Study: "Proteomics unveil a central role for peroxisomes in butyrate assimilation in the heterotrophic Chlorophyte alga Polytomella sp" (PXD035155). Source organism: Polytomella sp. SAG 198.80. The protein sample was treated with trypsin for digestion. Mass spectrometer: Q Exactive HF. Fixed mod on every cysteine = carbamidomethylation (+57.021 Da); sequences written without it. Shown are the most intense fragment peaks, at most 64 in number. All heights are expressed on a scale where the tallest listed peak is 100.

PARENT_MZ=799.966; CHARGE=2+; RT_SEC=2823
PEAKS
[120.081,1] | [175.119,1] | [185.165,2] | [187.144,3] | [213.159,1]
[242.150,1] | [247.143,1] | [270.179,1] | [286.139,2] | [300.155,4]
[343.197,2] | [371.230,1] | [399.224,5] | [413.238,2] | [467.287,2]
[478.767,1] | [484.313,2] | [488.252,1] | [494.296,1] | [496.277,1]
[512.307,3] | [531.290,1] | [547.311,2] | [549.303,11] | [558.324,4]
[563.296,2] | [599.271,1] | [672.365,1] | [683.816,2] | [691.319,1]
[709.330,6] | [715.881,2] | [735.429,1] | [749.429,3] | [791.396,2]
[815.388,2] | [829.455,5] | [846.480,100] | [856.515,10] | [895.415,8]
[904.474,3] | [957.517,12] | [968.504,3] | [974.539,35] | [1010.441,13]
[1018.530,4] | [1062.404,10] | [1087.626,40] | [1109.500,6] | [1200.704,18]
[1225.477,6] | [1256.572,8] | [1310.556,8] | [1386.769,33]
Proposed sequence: IVGELLQPGGYLALR
How sure: 0.99
Modified residues: none
Chemical formula: C74H123N19O20
Monoisotopic mass: 1597.9192 Da
Explained intensity: 68%
Backbone bonds with an ion: 8 of 14
Protein: Squalene monooxygenase (PPAR00522_LOCUS14785, A0A7S0YK51)
Location: 71-85
Measured neutral mass: 1597.917 Da
Order not shown by the fragments: I1-V2, G9-L14
Annotated peaks: 175.119 is y(1), 185.165 is a(2), 213.159 is b(2), 242.150 is internal-LQ, 270.179 is b(3), 286.139 is internal-VGE, 300.155 is internal-GEL, 371.230 is a(4), 399.224 is b(4), 413.238 is internal-GELL, 484.313 is a(5), 488.252 is internal-PGGYL, 494.296 is b(5)-H2O, 512.307 is b(5), 749.429 is y(7), 829.455 is y(8)-NH3, 846.480 is y(8), 957.517 is y(9)-NH3, 974.539 is y(9), 1087.626 is y(10), 1200.704 is y(11), 1386.769 is y(13)